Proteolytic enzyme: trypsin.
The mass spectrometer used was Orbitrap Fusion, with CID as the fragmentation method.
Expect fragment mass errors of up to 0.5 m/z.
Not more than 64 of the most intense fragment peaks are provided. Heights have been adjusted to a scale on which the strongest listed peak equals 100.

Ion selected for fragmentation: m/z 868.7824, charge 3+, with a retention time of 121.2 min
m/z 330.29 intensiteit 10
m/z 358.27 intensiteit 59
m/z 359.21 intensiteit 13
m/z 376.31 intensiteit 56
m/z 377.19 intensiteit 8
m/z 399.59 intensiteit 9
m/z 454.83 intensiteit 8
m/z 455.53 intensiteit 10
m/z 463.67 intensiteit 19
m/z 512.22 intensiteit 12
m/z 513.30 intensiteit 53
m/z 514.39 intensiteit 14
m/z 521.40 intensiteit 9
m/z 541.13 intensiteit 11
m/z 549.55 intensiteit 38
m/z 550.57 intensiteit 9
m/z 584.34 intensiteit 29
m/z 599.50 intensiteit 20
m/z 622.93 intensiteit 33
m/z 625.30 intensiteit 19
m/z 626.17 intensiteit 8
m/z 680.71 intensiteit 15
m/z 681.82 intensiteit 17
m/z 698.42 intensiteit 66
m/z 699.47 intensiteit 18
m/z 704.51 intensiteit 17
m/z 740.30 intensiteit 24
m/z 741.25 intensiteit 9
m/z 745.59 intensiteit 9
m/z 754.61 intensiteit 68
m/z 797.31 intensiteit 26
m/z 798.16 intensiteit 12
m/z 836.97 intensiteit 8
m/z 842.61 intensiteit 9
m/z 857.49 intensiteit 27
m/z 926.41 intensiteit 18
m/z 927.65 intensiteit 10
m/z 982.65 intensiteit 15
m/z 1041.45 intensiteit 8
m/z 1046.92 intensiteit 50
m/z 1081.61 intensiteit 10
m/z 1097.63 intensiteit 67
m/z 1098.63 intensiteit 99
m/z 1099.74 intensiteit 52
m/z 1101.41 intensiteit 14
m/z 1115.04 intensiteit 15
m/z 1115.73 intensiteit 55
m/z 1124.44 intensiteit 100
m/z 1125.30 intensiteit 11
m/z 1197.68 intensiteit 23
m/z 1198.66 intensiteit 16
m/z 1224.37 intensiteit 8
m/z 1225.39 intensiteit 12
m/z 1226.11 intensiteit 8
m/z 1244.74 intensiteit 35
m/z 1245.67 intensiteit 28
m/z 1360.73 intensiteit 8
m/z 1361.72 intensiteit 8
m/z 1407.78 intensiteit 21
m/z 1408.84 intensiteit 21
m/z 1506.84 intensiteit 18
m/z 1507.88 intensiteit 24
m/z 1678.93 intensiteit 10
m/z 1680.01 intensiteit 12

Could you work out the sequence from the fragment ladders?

The 3+ precursor ion, m/z 868.7824, has neutral mass 2603.325 Da.

y ions, from the C-terminus, starting at water plus a proton (19.018):
y1 376.31: +357.29 = K(+229.16)
y2 513.30: +136.99 = H
y3 584.34: +71.04 = A
y4 698.42: +114.08 = N
y5 797.31: +98.89 = V
y7 1041.45: +244.14 = possibly D + E, or F + P, or L/I + M, or M(+15.99) + P
y8 1098.63: +57.18 = G
y9 1197.68: +99.05 = V
y10 1360.73: +163.05 = Y
y11 1507.88: +147.15 = F
Remainder from the last y ion to MH+: 1096.45 = an open gap

Here is the b series, read from the N-terminus and starting from a proton (1.007):
b1 358.27: +357.26 = Q with the terminal +229.16
b3 512.22: +153.95 = possibly G + P
b4 625.30: +113.08 = L/I
b ion 982.65: +357.35 = possibly K(+229.16)
b ion 1097.63: +114.98 = D
b ion 1244.74: +147.11 = F
b ion 1407.78: +163.04 = Y
b ion 1506.84: +99.06 = V
b ion 1678.93: +172.09 = possibly A + T, or D + G

Between the cleavages of b 1678.93 and y 1041.45, by the precursor mass: 115.04 = D
Between the cleavages of b 1678.93 and y 797.31, by the precursor mass: 129.10 = E

Sequence with mass gaps: [+229.1629]-Q<153.95>L<357.35>DFYVGDEVNAHK[+229.1629]. L is written for L/I.

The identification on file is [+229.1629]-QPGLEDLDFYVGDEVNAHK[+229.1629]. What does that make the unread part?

PG weighs 154.074, for the gap of 153.95.
EDL weighs 357.154, for the gap of 357.35.
Whole peptide: calculated 2603.327 Da, measured 2603.325.

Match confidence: firm
Fragment ions:
376.31: y1
513.30: y2
584.34: y3
698.42: y4
797.31: y5
1041.45: y7
521.40: y7^2+
1098.63: y8
1197.68: y9
599.50: y9^2+
1360.73: y10
1507.88: y11
1124.44: y18^2+
358.27: b1
512.22: b3
625.30: b4
982.65: b7
1097.63: b8
1244.74: b9
622.93: b9^2+
1407.78: b10
704.51: b10^2+
1506.84: b11
1678.93: b13
1115.04: b18^2+
1081.61: y8-NH3
330.29: a1
754.61: y11^2+ or b5
926.41: y6 or y14^2+
1046.92: y16^2+ or b17^2+
359.21: b1 iso1
377.19: y1 iso1
514.39: y2 iso1
626.17: b4 iso1
699.47: y4 iso1
798.16: y5 iso1
1099.74: y8 iso1
1198.66: y9 iso1
1245.67: b9 iso1
1361.72: y10 iso1
1408.84: b10 iso1
1680.01: b13 iso1